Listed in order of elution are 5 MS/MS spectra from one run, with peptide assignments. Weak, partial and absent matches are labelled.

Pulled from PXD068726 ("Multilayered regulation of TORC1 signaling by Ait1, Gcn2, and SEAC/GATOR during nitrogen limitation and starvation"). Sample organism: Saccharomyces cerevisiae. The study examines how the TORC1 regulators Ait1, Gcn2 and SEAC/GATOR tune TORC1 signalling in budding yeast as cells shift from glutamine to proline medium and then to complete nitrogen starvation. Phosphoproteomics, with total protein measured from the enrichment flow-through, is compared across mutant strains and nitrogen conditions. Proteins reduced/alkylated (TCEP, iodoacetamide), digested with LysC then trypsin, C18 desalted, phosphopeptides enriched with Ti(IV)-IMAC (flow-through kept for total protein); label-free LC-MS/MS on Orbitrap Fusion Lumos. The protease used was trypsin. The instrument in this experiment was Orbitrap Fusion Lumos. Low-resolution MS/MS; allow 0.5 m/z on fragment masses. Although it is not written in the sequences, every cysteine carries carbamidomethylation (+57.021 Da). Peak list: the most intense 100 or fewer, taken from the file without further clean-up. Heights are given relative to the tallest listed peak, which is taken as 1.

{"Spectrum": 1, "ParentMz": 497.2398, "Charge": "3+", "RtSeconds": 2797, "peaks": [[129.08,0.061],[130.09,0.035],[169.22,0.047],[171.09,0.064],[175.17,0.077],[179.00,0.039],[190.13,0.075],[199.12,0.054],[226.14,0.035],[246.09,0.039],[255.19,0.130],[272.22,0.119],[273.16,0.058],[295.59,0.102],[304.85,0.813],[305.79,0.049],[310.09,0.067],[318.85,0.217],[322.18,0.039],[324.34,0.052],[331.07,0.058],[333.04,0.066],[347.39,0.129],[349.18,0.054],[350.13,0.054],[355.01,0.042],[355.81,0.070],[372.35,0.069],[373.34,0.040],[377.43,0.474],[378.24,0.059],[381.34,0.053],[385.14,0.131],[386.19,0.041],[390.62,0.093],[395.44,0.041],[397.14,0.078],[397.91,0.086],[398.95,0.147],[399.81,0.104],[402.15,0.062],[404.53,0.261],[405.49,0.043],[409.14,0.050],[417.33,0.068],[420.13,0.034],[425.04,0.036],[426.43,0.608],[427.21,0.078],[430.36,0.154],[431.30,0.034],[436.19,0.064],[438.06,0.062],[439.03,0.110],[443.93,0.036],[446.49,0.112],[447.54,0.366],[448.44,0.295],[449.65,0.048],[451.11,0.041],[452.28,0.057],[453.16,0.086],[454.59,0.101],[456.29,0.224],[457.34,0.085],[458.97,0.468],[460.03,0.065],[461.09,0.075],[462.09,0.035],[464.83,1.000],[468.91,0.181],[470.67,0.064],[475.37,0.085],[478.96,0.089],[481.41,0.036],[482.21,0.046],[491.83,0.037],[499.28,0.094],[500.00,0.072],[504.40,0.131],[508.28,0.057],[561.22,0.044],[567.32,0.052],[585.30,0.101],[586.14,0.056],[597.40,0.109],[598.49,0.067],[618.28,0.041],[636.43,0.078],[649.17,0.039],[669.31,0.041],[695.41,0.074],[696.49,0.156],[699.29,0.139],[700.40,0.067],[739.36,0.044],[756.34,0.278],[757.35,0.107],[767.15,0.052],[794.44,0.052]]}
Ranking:
- RSSVS(+79.97)HGNEAIPR 98%
Mods: phosphorylation on S5 | Formula: C57H97N22O23P | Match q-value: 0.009 | Protein match: Vacuolar amino acid transporter 4 (AVT4, P50944)
Fragment ions: 175.17 -> y1, 255.19 -> y2-NH3, 272.22 -> y2, 318.85 -> b6-H3PO4++, 331.07 -> b3, 347.39 -> b7-H3PO4++, 385.14 -> y3, 386.19 -> y3 M+1, 404.53 -> b8-H3PO4++, 430.36 -> b4, 431.30 -> b4 M+1, 447.54 -> y8++, 453.16 -> b8++, 456.29 -> y4, 457.34 -> y4 M+1, 464.83 -> p-H3PO4+++, 468.91 -> b9-H3PO4++, 499.28 -> b5-H3PO4, 504.40 -> b10-H3PO4++, 585.30 -> y5, 597.40 -> b5, 699.29 -> y6, 700.40 -> y6 M+1, 756.34 -> y7, 757.35 -> y7 M+1

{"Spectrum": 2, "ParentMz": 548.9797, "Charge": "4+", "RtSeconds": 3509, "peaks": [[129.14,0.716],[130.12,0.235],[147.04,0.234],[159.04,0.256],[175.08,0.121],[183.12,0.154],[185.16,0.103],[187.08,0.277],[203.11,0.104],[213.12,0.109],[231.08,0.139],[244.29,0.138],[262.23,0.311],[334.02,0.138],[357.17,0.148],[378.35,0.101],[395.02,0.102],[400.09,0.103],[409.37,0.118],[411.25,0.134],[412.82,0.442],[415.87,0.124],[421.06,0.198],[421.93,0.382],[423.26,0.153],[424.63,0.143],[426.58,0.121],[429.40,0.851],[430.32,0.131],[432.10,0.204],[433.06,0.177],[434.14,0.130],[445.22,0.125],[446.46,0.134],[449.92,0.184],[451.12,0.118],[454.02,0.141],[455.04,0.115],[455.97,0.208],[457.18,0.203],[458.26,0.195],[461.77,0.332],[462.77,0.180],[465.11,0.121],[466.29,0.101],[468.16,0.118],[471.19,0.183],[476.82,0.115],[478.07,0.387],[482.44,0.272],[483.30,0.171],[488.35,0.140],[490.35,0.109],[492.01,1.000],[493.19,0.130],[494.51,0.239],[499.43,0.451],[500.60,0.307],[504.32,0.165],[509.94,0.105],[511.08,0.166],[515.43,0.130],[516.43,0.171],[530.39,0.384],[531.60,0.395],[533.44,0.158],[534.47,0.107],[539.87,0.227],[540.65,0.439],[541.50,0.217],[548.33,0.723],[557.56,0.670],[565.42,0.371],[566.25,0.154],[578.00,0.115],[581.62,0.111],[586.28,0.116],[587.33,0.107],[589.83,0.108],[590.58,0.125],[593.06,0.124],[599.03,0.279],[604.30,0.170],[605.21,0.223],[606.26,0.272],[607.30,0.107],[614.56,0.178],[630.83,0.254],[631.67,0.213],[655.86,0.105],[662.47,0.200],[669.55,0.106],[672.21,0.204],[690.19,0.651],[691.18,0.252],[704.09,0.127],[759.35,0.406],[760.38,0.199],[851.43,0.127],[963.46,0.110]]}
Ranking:
- KVEFTKDDDEEPS(+79.97)DSEDK 90%
- KVEFTKDDDEEPSDS(+79.97)EDK 5%
Mods: phosphorylation on S13 | Formula: C87H134N21O43P | Protein match: Cerevisin (PRB1, P09232)
Fragment ions (first sequence): 129.14 -> y1-H2O, 147.04 -> y1, 262.23 -> y2, 357.17 -> b3, 429.40 -> y7++, 478.07 -> y4, 482.44 -> b8++, 504.32 -> b4, 530.39 -> y13+++, 539.87 -> b9++, 593.06 -> y5, 604.30 -> b10++, 605.21 -> b5, 759.35 -> y7-H3PO4, 963.46 -> b8

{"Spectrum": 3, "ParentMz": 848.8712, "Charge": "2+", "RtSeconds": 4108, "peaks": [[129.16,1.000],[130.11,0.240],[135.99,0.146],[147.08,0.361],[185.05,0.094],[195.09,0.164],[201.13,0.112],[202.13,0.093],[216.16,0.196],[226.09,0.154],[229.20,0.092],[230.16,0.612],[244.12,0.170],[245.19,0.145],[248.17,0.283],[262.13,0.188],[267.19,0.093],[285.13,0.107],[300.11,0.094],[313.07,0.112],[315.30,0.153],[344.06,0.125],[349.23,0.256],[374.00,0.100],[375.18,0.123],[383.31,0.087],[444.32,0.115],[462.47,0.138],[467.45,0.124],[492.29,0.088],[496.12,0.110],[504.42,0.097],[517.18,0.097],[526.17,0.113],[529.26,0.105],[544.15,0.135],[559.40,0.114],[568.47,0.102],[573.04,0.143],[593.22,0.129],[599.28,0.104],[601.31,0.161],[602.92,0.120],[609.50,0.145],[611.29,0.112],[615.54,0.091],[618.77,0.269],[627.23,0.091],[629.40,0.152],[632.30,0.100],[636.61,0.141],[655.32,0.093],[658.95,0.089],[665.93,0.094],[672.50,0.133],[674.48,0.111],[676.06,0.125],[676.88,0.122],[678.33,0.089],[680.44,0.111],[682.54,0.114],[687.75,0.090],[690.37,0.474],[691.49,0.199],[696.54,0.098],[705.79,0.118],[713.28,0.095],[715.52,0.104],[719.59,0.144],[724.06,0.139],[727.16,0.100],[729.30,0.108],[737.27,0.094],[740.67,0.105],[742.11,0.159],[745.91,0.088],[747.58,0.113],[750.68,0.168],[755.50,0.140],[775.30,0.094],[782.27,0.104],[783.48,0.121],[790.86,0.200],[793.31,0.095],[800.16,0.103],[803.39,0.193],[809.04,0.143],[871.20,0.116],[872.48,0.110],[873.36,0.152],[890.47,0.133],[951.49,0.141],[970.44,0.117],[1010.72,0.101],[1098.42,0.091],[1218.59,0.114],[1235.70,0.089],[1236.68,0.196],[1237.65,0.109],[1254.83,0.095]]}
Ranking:
- TQSS(+79.97)KDS(+79.97)IGGNITTK 45%
- T(+79.97)QSSKDS(+79.97)IGGNITTK 25%
- TQS(+79.97)SKDS(+79.97)IGGNITTK 20%
Protein match: Probable phospholipid-transporting ATPase DNF3 (DNF3, Q12674)
Fragment ions (first sequence): 129.16 -> y1-H2O, 147.08 -> y1, 230.16 -> b2, 248.17 -> y2, 300.11 -> b3-NH3, 349.23 -> y3, 444.32 -> y4-H2O, 690.37 -> y7, 691.49 -> y7 M+1, 803.39 -> y8, 872.48 -> y9-H3PO4, 970.44 -> y9

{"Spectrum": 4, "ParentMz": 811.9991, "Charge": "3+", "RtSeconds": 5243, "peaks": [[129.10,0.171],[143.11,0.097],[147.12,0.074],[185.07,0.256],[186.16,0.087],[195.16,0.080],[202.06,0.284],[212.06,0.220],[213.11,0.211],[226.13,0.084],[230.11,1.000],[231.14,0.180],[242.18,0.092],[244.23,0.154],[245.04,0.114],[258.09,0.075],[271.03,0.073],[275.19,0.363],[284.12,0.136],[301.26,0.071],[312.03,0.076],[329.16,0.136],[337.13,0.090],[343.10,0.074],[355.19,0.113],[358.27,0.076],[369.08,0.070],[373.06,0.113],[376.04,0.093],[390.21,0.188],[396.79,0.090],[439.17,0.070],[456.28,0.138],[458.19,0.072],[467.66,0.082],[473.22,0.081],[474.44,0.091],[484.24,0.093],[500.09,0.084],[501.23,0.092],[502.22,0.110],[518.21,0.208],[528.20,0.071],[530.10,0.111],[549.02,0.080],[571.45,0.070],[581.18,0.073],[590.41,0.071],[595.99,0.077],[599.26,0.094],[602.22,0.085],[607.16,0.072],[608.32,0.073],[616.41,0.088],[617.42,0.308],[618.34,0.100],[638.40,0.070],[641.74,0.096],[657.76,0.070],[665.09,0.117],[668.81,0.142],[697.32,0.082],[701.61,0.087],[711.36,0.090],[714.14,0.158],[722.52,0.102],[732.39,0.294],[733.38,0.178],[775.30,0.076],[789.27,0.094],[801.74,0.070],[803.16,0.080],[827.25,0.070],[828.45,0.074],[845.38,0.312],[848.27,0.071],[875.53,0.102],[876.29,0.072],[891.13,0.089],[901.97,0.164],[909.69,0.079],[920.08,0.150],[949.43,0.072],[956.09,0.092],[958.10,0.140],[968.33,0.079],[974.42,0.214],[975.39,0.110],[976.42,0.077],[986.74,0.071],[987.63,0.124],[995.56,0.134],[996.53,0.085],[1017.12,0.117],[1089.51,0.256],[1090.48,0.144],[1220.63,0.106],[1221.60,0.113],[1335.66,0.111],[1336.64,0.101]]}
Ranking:
- DNVGNSSDT(+79.97)EDMDEIDVQDKK 50%
- DNVGNSS(+79.97)DTEDMDEIDVQDKK 35%
- DNVGNS(+79.97)SDTEDMDEIDVQDKK 15%
Protein match: Nucleus-vacuole junction protein 2 (NVJ2, Q06833)
Fragment ions (first sequence): 129.10 -> y1-H2O, 147.12 -> y1, 202.06 -> a2, 212.06 -> b2-H2O, 230.11 -> b2, 258.09 -> y2-NH3, 275.19 -> y2, 301.26 -> a3, 312.03 -> b3-NH3, 329.16 -> b3, 369.08 -> b4-NH3, 390.21 -> y3, 501.23 -> y4-NH3 or b10-H3PO4++, 518.21 -> y4, 617.42 -> y5, 618.34 -> y5 M+1, 668.81 -> y11++, 732.39 -> y6, 733.38 -> y6 M+1, 789.27 -> b8, 828.45 -> y7-NH3, 845.38 -> y7, 875.53 -> y15-H3PO4++, 968.33 -> y16++, 974.42 -> y8, 975.39 -> y8 M+1, 1089.51 -> y9, 1090.48 -> y9 M+1, 1220.63 -> y10, 1335.66 -> y11, 1336.64 -> y11 M+1

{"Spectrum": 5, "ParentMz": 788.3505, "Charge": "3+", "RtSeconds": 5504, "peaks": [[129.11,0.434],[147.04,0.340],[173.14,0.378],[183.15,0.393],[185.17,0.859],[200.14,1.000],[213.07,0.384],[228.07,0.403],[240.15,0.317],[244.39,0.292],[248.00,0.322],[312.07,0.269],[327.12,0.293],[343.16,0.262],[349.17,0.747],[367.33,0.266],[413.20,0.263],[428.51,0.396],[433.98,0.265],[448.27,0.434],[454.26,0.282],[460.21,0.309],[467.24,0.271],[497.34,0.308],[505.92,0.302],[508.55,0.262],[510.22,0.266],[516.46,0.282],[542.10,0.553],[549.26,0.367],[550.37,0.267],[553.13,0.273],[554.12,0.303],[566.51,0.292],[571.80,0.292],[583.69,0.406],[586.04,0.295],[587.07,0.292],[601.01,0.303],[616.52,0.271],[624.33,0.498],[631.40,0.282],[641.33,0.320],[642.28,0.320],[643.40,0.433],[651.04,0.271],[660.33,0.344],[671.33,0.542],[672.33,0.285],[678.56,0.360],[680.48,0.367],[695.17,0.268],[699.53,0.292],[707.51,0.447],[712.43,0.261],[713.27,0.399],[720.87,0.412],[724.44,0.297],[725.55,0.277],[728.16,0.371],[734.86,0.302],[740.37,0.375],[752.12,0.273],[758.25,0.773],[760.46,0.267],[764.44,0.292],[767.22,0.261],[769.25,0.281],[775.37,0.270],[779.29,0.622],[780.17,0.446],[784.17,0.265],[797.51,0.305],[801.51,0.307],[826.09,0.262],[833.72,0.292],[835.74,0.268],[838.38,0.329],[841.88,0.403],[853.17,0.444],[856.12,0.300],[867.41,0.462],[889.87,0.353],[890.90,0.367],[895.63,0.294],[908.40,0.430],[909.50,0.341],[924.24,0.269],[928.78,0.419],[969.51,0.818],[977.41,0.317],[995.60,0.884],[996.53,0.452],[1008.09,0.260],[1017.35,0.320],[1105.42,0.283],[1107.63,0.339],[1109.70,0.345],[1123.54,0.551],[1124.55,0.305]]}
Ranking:
- SGS(+79.97)QEEASPSSIQSETETVTTK 40%
- S(+79.97)GSQEEASPSSIQSETETVTTK 40%
- SGSQEEAS(+79.97)PSSIQSETETVTTK 10%
Protein match: Ino eighty subunit 1 (IES1, P43579)
Fragment ions (first sequence): 129.11 -> y1-H2O, 147.04 -> y1, 248.00 -> y2, 312.07 -> b3, 349.17 -> y3, 448.27 -> y4, 549.26 -> y5, 571.80 -> b12-H3PO4++, 752.12 -> b7-NH3, 758.25 -> b8-H3PO4, 769.25 -> b7, 779.29 -> y7, 833.72 -> y16++, 908.40 -> y8, 995.60 -> y9, 996.53 -> y9 M+1, 1008.09 -> b19++, 1123.54 -> y10, 1124.55 -> y10 M+1